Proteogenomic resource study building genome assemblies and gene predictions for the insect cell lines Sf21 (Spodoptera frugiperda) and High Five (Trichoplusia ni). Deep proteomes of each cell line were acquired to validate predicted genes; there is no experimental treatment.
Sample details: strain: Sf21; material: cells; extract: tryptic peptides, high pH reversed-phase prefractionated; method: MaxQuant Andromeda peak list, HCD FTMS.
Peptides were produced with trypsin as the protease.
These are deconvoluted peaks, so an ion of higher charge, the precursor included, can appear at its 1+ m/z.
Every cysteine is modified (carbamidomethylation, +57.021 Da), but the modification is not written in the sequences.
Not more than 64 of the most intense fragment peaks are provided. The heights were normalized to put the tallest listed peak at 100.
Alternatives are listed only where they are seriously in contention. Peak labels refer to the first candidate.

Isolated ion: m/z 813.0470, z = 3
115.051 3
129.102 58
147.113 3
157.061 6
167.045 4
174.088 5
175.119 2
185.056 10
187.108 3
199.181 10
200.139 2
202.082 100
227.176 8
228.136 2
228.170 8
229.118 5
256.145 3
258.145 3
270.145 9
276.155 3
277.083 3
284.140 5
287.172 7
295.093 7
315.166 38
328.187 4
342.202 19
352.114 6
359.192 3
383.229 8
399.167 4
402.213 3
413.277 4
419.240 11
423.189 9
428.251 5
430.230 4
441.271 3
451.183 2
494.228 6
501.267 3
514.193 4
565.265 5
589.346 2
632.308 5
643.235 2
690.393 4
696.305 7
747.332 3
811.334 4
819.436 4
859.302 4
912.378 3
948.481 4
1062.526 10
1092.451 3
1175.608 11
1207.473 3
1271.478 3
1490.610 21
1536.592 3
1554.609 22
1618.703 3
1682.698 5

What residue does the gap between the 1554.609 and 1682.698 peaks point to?
The step is 128.089; lysine (K) has residue mass 128.095 and matches it.

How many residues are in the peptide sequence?
Number of residues: 21.

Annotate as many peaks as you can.
147.11 y1 +K; 276.16 y2 +E; 423.19 y3 +M(+15.99); 494.23 y4 +A; 565.27 y5 +A; 696.31 y6 +M; 811.33 y7 +D; 912.38 y8 +T; 1271.48 y11 +DDE; 1554.61 y13 +PW; 1682.70 y14 +K; 202.08 b2 +SN; 315.17 b3 +I; 428.25 b4 +I; 129.10 y1-H2O; 258.15 y2-H2O; 359.19 y3-CH4SO; 430.23 y4-CH4SO; 501.27 y5-CH4SO; 632.31 y6-CH4SO; 747.33 y7-CH4SO; 1092.45 y10-CH4SO; 1207.47 y11-CH4SO; 1490.61 y13-CH4SO; 1536.59 y13-H2O; 1618.70 y14-CH4SO; 185.06 b2-NH3; 174.09 a2; 287.17 a3; 199.18 int. II-CO; 200.14 int. NI-CO; 227.18 int. II; 228.14 int. NI; 228.17 int. VK; 229.12 int. LD; 256.15 int. PW-CO; 277.08 int. M(+15.99)E; 284.14 int. PW; 328.19 int. LDV; 342.20 int. ILD; 399.17 int. PWD; 441.27 int. ILDV; 514.19 int. PWDD; 643.24 int. PWDDE

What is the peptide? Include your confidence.
  SNIILDVKPWDDETDMAAM(+15.99)EK (99%)

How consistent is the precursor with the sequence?
The m/z should be 813.0469 in theory, so the error is +0.1 ppm.

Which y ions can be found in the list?
y1, y2, y3, y4, y5, y6, y7, y8, y11, y13 and y14.

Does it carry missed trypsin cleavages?
Zero missed sites.

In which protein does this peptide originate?
Probable elongation factor 1-delta isoform X1 (LOC118279562, A0A2H1WYK3, Spodoptera frugiperda), residues 181 to 201.